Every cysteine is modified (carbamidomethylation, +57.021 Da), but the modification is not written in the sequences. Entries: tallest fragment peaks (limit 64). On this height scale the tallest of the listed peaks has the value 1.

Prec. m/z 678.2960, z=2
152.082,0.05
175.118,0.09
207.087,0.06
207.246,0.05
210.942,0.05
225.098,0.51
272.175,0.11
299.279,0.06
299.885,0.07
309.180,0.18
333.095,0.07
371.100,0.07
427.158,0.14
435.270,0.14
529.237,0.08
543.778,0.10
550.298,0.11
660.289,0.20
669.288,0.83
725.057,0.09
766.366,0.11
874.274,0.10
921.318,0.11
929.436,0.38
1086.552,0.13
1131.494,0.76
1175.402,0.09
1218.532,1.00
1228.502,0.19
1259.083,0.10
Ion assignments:
175.118	y1
207.087	b2-H2O
225.098	b2
427.158	b4
435.270	y3
550.298	y4
669.288	precursor-H2O^2+
766.366	y6
921.318	b8
929.436	y7
1131.494	y9
1218.532	y10
Putative peptide: HSSDYSEDFLR (very high)
Mods: none | Error: -1.1 ppm | Explained intensity: 70% | Taxon: Arabidopsis thaliana

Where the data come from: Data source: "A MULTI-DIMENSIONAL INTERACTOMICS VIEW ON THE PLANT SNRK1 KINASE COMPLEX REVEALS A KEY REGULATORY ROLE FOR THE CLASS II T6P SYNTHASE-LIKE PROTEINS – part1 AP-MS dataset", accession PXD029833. The sample analysed here came from Arabidopsis thaliana. The study maps the protein interaction landscape of the plant SnRK1 kinase complex in Arabidopsis. This part holds affinity purification–mass spectrometry runs of GSrhino-tagged SnRK1 subunits and interactors, expressed in cell cultures or seedlings, with some experiments using DSP cross-linking or digitonin. The peptides come from proteins digested with trypsin.